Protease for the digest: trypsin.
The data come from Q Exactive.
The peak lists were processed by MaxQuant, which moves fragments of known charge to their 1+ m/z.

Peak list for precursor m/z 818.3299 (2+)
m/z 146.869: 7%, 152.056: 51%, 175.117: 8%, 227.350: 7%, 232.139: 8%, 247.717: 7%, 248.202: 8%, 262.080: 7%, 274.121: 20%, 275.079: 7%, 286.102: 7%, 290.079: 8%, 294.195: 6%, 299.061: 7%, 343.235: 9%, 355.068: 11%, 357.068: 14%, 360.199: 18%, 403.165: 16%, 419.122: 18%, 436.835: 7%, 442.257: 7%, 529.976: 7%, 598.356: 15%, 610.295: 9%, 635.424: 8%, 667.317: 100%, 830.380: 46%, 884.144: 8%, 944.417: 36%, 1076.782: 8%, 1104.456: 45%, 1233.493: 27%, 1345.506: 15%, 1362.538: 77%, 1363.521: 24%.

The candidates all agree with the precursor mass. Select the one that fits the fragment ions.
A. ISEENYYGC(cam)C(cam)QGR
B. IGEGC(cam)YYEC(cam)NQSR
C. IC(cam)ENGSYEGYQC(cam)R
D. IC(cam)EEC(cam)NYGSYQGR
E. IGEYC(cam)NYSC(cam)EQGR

Pick D, IC(cam)EEC(cam)NYGSYQGR.

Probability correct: 99%
Peak labels: 175.117 = y1; 232.139 = y2; 274.121 = b2; 275.079 = internal C(cam)N; 290.079 = internal C(cam)E; 360.199 = y3; 403.165 = b3; 419.122 = internal C(cam)EE; 610.295 = y5; 667.317 = y6; 830.380 = y7; 944.417 = y8; 1104.456 = y9; 1233.493 = y10; 1345.506 = y11-17; 1362.538 = y11